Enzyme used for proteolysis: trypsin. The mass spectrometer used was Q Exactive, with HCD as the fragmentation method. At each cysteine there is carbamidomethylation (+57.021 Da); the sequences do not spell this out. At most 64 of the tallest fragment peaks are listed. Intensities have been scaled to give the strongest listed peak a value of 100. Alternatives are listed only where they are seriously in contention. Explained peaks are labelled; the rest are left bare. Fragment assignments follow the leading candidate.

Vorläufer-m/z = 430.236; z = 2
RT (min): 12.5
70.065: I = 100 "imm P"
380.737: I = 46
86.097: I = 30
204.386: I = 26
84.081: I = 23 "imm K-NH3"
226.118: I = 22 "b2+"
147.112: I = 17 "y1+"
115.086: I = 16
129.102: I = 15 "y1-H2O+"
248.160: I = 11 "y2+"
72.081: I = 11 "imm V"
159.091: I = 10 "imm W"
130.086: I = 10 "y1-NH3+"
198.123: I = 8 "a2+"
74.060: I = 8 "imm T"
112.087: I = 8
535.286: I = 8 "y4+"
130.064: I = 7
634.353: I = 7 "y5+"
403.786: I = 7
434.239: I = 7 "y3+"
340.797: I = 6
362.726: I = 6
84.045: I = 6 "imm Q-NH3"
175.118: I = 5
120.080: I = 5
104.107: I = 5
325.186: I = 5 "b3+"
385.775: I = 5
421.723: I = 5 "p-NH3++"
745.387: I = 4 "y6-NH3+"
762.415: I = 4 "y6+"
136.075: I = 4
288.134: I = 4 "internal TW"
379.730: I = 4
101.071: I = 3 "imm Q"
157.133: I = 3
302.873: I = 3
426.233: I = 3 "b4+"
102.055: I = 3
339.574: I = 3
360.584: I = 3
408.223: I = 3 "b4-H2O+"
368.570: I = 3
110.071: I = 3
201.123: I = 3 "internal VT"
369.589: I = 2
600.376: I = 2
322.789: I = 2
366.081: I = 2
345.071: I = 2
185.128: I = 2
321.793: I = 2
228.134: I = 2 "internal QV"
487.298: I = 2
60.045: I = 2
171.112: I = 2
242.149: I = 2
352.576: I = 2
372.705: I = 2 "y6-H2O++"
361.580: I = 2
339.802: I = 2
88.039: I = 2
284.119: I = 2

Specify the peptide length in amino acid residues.
It contains 7 residues.

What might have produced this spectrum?
PQVTWTK (99%)